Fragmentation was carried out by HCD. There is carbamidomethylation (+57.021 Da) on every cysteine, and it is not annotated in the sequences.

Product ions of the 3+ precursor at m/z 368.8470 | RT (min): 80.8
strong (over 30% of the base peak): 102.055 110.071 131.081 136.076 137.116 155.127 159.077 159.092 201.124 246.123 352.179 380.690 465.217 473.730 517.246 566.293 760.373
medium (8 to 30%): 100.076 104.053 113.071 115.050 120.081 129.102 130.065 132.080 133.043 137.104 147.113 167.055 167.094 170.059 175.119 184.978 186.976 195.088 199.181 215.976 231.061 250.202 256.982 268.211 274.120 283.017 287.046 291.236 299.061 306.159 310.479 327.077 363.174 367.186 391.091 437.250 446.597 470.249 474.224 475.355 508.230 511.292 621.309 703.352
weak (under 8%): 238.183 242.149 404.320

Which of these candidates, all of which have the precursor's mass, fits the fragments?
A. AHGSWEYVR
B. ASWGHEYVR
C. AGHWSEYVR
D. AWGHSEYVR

B, sequence ASWGHEYVR.

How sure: 0.99
Assigned peaks: 102.06 -> imm(E) | 110.07 -> imm(H) | 131.08 -> a2 | 136.08 -> imm(Y) | 159.08 -> b2 | 159.09 -> imm(W) | 167.09 -> int(GH-28) | 175.12 -> y1 | 195.09 -> int(GH) | 246.12 -> int(SW-28) | 274.12 -> int(SW) | 352.18 -> y5^2 | 363.17 -> precursor-17^3 | 380.69 -> y6^2 | 437.25 -> y3 | 465.22 -> y7-17^2 | 473.73 -> y7^2 | 517.25 -> y8^2 | 566.29 -> y4 | 703.35 -> y5 | 760.37 -> y6